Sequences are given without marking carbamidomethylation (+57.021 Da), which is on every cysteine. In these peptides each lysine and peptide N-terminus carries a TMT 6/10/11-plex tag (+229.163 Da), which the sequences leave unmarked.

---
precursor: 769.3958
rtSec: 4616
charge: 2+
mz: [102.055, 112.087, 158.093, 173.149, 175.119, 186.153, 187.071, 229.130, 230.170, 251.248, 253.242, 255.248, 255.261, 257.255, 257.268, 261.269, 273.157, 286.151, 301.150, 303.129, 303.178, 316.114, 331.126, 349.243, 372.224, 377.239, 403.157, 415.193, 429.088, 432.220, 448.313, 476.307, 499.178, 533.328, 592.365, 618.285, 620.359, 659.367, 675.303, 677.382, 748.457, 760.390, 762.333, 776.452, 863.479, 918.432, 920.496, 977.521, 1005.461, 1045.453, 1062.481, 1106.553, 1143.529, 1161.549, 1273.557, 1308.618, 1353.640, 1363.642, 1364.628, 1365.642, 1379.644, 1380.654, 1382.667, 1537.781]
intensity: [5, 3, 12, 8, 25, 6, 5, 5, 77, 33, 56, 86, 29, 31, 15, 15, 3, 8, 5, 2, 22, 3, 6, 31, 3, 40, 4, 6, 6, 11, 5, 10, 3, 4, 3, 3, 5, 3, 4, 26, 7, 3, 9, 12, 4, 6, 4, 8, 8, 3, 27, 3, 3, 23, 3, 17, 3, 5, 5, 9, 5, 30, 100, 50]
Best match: FVGSGVSGGEEGAR [confident, 99%]
Monoisotopic mass: 1536.7735 Da | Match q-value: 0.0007 | Precursor neutral mass: 1536.777 Da
Peak labels: 230.17 (intact tag) | 1537.78 (precursor) | 377.24 (b1) | 349.24 (a1) | 1062.48 (y12) | 677.38 (b5) | 175.12 (y1) | 1161.55 (y13) | 303.18 (y3) | 776.45 (b6) | 158.09 (y1-NH3) | 432.22 (y4) | 476.31 (b2) | 762.33 (y8) | 1005.46 (y11) | 977.52 (b9) | 286.15 (y3-NH3) | 748.46 (a6) | 331.13 (SGGE internal) | 918.43 (y10) | 415.19 (y4-NH3) | 448.31 (a2) | 102.06 (immonium E) | 229.13 (y2-NH3) | 301.15 (VGSG internal) | 620.36 (b4) | 533.33 (b3) | 675.30 (y7) | 863.48 (b7) | 920.50 (b8) | 592.37 (a4) | 316.11 (GEE internal) | 618.29 (y6) | 1045.45 (y12-NH3) | 1143.53 (y13-H2O) | 760.39 (precursor-H2O 2+) | 112.09 (immonium R-NH3) | 659.37 (b5-H2O)

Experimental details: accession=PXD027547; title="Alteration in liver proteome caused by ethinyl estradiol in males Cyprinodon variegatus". Sample from Cyprinodon variegatus. Sample conditions: run type: fraction series; material: liver; sex: male; TMT mix: 5 ethinyl estradiol 100 ng/L pools and 5 solvent control (DMSO) pools; time: 7 days exposure. The sample was digested using trypsin. Note that the instrument was LTQ Orbitrap Elite.